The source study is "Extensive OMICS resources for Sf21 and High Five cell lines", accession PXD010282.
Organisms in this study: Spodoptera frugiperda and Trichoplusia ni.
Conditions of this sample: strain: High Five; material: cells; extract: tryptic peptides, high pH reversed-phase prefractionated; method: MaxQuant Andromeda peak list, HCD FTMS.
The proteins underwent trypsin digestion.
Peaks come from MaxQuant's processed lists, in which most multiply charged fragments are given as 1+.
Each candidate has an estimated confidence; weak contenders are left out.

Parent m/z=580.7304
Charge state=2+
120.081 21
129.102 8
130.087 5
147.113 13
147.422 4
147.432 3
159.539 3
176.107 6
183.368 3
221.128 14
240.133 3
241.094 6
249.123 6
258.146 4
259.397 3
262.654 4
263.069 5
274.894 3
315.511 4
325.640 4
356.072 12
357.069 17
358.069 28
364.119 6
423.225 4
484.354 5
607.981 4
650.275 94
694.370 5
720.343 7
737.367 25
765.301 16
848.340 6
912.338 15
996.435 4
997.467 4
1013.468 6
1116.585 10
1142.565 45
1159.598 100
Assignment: FTM[Oxidation]DPSMC[Carbamidomethyl]R, 90%
Modifications: oxidation on M3 and carbamidomethylation on C8 | Elemental formula: C46H73N13O16S3 | Monoisotopic mass: 1159.4460 Da | Intensity explained: 34% | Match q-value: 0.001 | Source protein: Valine--tRNA ligase (LOC113491923, A0A7E5V9I1) | Taxon: Trichoplusia ni | Measured neutral mass: 1159.446 Da
Ion assignments:
* 120.081 = imm F
* 221.128 = a2
* 249.123 = b2
* 325.640 = y5++
* 364.119 = internal-TM[Oxidation]D
* 650.275 = y5
* 765.301 = y6
* 848.340 = y7-CH4SO
* 912.338 = y7